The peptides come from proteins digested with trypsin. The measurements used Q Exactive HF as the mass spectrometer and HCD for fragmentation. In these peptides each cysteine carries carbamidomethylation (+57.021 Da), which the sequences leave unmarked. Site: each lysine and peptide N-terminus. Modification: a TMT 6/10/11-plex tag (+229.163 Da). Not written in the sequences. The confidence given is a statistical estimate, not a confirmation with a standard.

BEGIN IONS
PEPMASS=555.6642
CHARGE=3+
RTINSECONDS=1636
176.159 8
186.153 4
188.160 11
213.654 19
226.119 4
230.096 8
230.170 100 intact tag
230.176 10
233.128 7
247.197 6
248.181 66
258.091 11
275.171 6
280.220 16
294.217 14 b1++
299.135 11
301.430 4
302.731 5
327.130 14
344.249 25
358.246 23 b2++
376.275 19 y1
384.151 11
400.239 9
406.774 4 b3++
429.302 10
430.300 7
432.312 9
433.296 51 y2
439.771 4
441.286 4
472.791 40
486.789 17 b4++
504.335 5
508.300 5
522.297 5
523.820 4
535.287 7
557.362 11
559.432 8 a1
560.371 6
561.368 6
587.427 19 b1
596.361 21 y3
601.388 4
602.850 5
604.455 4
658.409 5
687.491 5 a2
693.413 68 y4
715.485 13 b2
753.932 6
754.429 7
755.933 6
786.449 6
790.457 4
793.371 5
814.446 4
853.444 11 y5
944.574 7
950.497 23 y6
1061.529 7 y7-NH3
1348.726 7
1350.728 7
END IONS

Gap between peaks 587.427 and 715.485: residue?
With a residue mass of 128.059, glutamine (Q) matches the gap of 128.058.

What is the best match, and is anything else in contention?
KQPCPYGK
Assignment confidence: 99%

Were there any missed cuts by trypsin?
The chain stayed uncut after K1, which makes 1.

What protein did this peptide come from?
Endoribonuclease ZC3H12A (Zc3h12a, Q5D1E7), residues 303 to 310 (other genes whose proteins hold it: 2).

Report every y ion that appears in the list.
y1, y2, y3, y4, y5 and y6.